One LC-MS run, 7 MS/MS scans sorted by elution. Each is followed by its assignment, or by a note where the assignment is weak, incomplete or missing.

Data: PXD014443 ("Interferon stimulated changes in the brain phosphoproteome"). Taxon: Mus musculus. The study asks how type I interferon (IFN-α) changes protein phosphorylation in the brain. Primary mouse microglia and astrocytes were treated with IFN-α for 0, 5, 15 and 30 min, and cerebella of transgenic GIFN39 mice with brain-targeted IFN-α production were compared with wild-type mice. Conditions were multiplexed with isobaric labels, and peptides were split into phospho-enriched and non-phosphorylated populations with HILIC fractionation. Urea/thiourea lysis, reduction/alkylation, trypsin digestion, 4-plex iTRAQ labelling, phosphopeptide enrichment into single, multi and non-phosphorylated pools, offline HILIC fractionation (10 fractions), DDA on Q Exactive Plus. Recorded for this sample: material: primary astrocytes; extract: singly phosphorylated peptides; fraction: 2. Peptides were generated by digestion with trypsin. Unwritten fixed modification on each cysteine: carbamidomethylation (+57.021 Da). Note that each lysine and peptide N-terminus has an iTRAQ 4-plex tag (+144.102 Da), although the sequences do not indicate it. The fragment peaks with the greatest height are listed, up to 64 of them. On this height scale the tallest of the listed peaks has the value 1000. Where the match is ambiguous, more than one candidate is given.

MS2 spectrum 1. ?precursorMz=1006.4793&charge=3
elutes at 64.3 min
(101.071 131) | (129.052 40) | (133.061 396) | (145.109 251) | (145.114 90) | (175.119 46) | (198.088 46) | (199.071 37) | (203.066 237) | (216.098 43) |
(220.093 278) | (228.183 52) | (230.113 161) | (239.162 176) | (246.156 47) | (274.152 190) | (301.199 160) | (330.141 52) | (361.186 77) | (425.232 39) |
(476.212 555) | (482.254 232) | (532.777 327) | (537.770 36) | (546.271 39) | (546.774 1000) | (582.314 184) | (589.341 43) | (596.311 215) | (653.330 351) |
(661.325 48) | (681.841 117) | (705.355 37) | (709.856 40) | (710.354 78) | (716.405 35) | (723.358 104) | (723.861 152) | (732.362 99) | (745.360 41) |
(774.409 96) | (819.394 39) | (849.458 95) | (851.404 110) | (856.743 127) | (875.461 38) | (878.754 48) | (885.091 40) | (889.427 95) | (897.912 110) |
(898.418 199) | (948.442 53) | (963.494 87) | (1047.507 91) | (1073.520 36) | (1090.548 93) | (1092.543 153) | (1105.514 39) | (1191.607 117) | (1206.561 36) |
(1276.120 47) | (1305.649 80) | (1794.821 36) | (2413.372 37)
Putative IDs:
1. ESDTKNEVNGTSEDIKSEGDTQSN picked at isotope +1 - 0.95
Peak assignments: 101.071 imm. Q; 133.061 y1; 145.109 cleaved tag; 198.088 internal-QS-H2O; 203.066 y2-NH3; 216.098 internal-QS; 220.093 y2; 230.113 internal-TQ; 246.156 a1; 274.152 b1; 330.141 y3-H2O; 361.186 b2; 425.232 b5²⁺; 476.212 b3; 482.254 b6²⁺; 537.770 b7-H2O²⁺; 546.774 b7²⁺; 596.311 b8²⁺; 653.330 b9²⁺; 681.841 b10²⁺; 723.358 b11-H2O²⁺; 723.861 b11-NH3²⁺; 732.362 b11²⁺; 849.458 b5; 897.912 b14²⁺; 898.418 b14²⁺ 13C; 963.494 b6; 1090.548 b16²⁺; 1092.543 b7; 1191.607 b8; 1276.120 b20-NH3²⁺; 1305.649 b9; 1794.821 b14

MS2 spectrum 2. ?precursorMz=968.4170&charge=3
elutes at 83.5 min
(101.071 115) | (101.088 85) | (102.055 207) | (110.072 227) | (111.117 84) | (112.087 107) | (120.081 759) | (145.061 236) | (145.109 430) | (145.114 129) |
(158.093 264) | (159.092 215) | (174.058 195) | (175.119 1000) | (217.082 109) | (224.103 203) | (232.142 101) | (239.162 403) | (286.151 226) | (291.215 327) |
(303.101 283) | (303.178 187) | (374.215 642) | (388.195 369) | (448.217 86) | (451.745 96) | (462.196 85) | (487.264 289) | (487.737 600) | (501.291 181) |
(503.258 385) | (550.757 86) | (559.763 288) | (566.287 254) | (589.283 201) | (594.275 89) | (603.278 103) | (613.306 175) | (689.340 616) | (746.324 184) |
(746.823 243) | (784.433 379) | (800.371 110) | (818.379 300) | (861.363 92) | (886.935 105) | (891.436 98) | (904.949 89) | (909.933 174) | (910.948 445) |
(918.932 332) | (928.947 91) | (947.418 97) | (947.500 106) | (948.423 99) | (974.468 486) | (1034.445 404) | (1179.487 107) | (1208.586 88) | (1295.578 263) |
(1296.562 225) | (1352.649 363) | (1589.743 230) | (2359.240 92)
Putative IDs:
1. AERETQDSGSGNDDGGFSEEWEAQR picked at isotope +2 - 0.90
2. AERETQDSGSGN(+0.98)DDGGFSEEWEAQR picked at isotope +1 - 0.05
Deamidation and a 13C precursor both add about 1 Da.
Peak assignments (best match): 101.071 imm. Q; 102.055 imm. E; 112.087 imm. R-NH3; 120.081 imm. F; 145.061 internal-SG; 145.109 cleaved tag; 158.093 y1-NH3; 159.092 imm. W; 175.119 y1; 217.082 internal-SE; 286.151 y2-NH3; 303.178 y2; 374.215 y3; 487.737 b7²⁺; 501.291 b3; 503.258 y4; 550.757 b9-H2O²⁺; 559.763 b9²⁺; 594.275 b10-H2O²⁺; 603.278 b10²⁺; 613.306 b4-NH3; 689.340 y5; 746.324 b13²⁺; 746.823 b13²⁺ 13C; 800.371 y6-H2O; 818.379 y6; 947.418 y7; 948.423 y7 13C; 974.468 b7; 1034.445 y8; 1295.578 y11

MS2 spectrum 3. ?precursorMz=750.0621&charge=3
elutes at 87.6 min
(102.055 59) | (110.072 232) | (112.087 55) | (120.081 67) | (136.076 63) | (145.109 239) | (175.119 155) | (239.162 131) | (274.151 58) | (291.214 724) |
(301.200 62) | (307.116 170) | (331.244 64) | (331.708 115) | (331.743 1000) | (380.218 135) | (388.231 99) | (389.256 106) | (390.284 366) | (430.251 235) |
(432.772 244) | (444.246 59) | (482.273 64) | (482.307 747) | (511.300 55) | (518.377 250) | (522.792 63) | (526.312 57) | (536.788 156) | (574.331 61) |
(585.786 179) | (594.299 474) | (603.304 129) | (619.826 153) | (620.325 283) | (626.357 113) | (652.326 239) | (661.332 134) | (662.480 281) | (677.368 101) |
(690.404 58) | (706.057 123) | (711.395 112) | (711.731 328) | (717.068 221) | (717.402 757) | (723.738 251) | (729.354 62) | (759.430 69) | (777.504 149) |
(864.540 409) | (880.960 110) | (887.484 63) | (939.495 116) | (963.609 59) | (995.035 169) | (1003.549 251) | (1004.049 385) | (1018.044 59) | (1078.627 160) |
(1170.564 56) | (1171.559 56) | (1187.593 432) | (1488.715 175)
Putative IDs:
1. Q(+0.98)RLFS(+79.97)QGQDVSDKVK - 0.90
Peak assignments: 112.087 imm. R-NH3; 120.081 imm. F; 145.109 cleaved tag; 274.151 b1; 291.214 y1; 331.743 y3²⁺; 380.218 b5-H3PO4²⁺; 388.231 internal-DK; 389.256 y4²⁺; 390.284 y2; 430.251 b2; 432.772 y5²⁺; 444.246 b6-H3PO4²⁺; 482.307 y6²⁺; 526.312 b3-NH3; 536.788 b8-H3PO4²⁺; 574.331 internal-VSDK; 594.299 b9-H3PO4²⁺; 662.480 y3; 690.404 b4; 717.402 precursor-H3PO4³⁺; 759.430 b5-H3PO4; 777.504 y4; 864.540 y5; 880.960 b13-H3PO4²⁺; 887.484 b6-H3PO4; 963.609 y6; 1078.627 y7; 1187.593 b9-H3PO4; 1488.715 b12-H3PO4

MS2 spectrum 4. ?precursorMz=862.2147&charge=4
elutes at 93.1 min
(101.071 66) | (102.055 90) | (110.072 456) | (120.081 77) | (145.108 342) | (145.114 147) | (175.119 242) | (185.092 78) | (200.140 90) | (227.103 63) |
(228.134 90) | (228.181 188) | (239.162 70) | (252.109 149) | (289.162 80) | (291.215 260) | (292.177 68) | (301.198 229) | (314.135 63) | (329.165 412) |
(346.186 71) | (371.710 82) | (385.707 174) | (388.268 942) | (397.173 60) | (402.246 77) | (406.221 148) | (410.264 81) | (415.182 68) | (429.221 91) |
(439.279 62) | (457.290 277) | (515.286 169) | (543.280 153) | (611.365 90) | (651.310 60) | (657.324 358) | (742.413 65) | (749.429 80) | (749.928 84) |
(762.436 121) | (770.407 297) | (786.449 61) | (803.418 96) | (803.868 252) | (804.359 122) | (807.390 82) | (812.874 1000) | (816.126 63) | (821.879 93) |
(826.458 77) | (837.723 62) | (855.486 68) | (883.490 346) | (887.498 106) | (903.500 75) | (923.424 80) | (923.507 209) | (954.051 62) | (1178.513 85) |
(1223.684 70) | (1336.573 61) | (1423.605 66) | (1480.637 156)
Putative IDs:
1. FNHNLLPSETVHKPELSSKTPTS(+79.97)PK picked at isotope +1 - 0.85
Peak assignments: 102.055 imm. E; 110.072 imm. H; 120.081 imm. F; 145.108 cleaved tag; 185.092 internal-PS; 200.140 internal-NL-CO; 227.103 internal-PE; 228.134 internal-NL; 252.109 internal-NH; 291.215 y1; 292.177 b1; 314.135 internal-PSE; 329.165 b4²⁺; 385.707 b5²⁺; 388.268 y2; 406.221 b2; 410.264 internal-HK; 415.182 internal-PSET; 457.290 y3-H3PO4; 515.286 a3; 543.280 b3; 651.310 internal-PSETVH; 657.324 b4; 742.413 a5; 770.407 b5; 786.449 internal-PELSSK; 883.490 b6; 903.500 b13²⁺

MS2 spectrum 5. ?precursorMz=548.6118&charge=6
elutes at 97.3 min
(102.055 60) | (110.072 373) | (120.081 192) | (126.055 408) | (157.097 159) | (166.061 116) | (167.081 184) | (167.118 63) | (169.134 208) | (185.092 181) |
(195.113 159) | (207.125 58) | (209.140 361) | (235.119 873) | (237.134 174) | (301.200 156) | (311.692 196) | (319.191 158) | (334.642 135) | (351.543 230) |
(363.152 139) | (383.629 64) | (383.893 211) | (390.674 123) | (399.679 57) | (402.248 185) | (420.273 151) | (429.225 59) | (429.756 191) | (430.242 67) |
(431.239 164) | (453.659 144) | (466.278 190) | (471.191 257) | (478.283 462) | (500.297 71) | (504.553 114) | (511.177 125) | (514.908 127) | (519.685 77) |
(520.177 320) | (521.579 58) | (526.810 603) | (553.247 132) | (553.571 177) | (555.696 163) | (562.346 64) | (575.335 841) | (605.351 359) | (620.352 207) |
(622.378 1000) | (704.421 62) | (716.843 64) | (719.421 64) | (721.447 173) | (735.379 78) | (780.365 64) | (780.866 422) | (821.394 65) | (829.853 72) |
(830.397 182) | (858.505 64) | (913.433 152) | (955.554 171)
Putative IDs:
1. S(+79.97)HSDN(+0.98)GTDAFKEVPSPVPPPHVPPRPR - 0.90
Peak assignments: 102.055 imm. E; 110.072 imm. H; 120.081 imm. F; 157.097 internal-PS-CO; 167.081 internal-PS-H2O; 167.118 internal-PP-CO; 185.092 internal-PS; 195.113 internal-PP; 207.125 internal-PH-CO; 209.140 internal-HV-CO; 235.119 internal-PH; 237.134 internal-HV; 311.692 y5²⁺; 319.191 y8³⁺; 334.642 b5-H3PO4²⁺; 351.543 y9³⁺; 363.152 b6-H3PO4²⁺; 383.629 b5²⁺; 383.893 y10³⁺; 402.248 internal-KE; 420.273 internal-FK; 429.225 internal-PPPH; 429.756 y7²⁺; 431.239 internal-PPHV; 453.659 b7-H2O²⁺; 471.191 b8-H3PO4²⁺; 478.283 y8²⁺; 511.177 b8-H2O²⁺; 520.177 b8²⁺; 526.810 y9²⁺; 553.247 b4-H3PO4; 553.571 b12³⁺; 555.696 b9²⁺; 575.335 y10²⁺; 605.351 y5-NH3; 620.352 internal-AFKE; 622.378 y5; 704.421 y6-NH3; 721.447 y6; 780.866 b12-H3PO4²⁺; 829.853 b12²⁺; 830.397 b13-H3PO4²⁺; 858.505 y7; 955.554 y8

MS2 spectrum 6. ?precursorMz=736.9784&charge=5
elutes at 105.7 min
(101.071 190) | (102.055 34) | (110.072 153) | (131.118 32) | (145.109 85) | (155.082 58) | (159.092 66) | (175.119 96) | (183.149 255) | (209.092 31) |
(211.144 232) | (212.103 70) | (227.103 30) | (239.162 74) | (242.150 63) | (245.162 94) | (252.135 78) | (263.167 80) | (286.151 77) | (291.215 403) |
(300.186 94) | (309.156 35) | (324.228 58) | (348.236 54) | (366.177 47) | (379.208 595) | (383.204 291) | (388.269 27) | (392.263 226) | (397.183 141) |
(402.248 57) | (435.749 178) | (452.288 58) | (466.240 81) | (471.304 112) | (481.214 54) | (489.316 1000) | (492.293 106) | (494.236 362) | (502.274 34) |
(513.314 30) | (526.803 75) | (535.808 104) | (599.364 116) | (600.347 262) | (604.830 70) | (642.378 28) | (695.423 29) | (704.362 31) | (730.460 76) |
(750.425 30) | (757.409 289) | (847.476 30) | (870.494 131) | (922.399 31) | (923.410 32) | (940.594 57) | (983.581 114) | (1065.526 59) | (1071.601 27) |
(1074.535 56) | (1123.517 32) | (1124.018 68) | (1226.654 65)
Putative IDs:
1. RGAAAADLLSSS(+79.97)PESQHGGTQPPGGGQPLLQPTK picked at isotope +2 - 0.45
2. RGAAAADLLS(+79.97)SSPESQHGGTQPPGGGQPLLQPTK picked at isotope +2 - 0.15
3. RGAAAADLLSS(+79.97)SPESQHGGTQPPGGGQPLLQPTK picked at isotope +2 - 0.10
4. RGAAAADLLSSSPES(+79.97)QHGGTQPPGGGQPLLQPTK picked at isotope +2 - 0.10
These differ only in where the modification sits.
Peak assignments (best match): 101.071 imm. Q; 102.055 imm. E; 110.072 imm. H; 145.109 cleaved tag; 155.082 internal-PG; 183.149 internal-PL-CO; 209.092 internal-PE-H2O; 211.144 internal-PL; 212.103 internal-PGG; 227.103 internal-PE; 242.150 internal-LQ; 245.162 y3²⁺; 252.135 internal-PPG; 291.215 y1; 300.186 y4-H2O²⁺; 309.156 internal-PPGG; 324.228 internal-PLL; 366.177 internal-PPGGG; 379.208 b7²⁺; 392.263 y2; 397.183 internal-PGGGQ; 435.749 b8²⁺; 452.288 internal-QPLL; 471.304 y3-H2O; 489.316 y3; 492.293 b9²⁺; 494.236 internal-PPGGGQ; 526.803 b10-H2O²⁺; 535.808 b10²⁺; 599.364 y4-H2O; 600.347 y4-NH3; 642.378 b6; 730.460 y5; 757.409 b7; 870.494 b8; 940.594 y7; 983.581 b9; 1074.535 b21-H3PO4²⁺; 1123.517 b21²⁺; 1124.018 b21²⁺ 13C; 1226.654 b12-H3PO4

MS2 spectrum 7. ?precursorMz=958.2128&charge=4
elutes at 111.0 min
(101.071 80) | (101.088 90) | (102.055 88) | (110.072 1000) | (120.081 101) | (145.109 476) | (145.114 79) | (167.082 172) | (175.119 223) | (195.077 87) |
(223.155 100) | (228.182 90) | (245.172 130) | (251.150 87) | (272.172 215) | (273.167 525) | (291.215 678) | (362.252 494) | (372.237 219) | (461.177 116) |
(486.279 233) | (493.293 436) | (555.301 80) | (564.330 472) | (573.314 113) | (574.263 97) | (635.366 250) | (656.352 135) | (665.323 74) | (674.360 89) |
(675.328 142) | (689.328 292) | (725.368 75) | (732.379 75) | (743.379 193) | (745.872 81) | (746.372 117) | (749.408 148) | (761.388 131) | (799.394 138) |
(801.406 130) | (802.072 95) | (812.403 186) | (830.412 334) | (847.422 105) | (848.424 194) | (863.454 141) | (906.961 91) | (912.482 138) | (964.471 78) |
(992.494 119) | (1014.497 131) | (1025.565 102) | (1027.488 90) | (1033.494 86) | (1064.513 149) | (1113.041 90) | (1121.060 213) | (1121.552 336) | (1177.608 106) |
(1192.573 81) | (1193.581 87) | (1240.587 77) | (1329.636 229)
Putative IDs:
1. QVNSTSSPS(+79.97)PEHLLAEDRVLDHAEENNAAMAK picked at isotope +1 - 0.95
Peak assignments: 101.071 imm. Q; 102.055 imm. E; 110.072 imm. H; 145.109 cleaved tag; 223.155 internal-HL-CO; 245.172 a1; 251.150 internal-HL; 273.167 b1; 291.215 y1; 362.252 y2; 372.237 b2; 486.279 b3; 493.293 y3; 555.301 b4-H2O; 564.330 y4; 573.314 b4; 635.366 y5; 656.352 b5-H2O; 665.323 y11²⁺; 674.360 b5; 689.328 b12-H3PO4²⁺; 732.379 y6-NH3; 743.379 b6-H2O; 745.872 b13-H3PO4²⁺; 746.372 b13-H3PO4²⁺ 13C; 749.408 y6; 761.388 b6; 830.412 b7-H2O; 848.424 b7; 863.454 y7; 906.961 y15²⁺; 964.471 y16²⁺; 992.494 y8; 1014.497 b9-H3PO4; 1027.488 b26³⁺; 1064.513 y18²⁺; 1121.060 y19²⁺; 1121.552 y9; 1177.608 y20²⁺; 1192.573 y10; 1193.581 y10 13C; 1240.587 b11-H3PO4; 1329.636 y11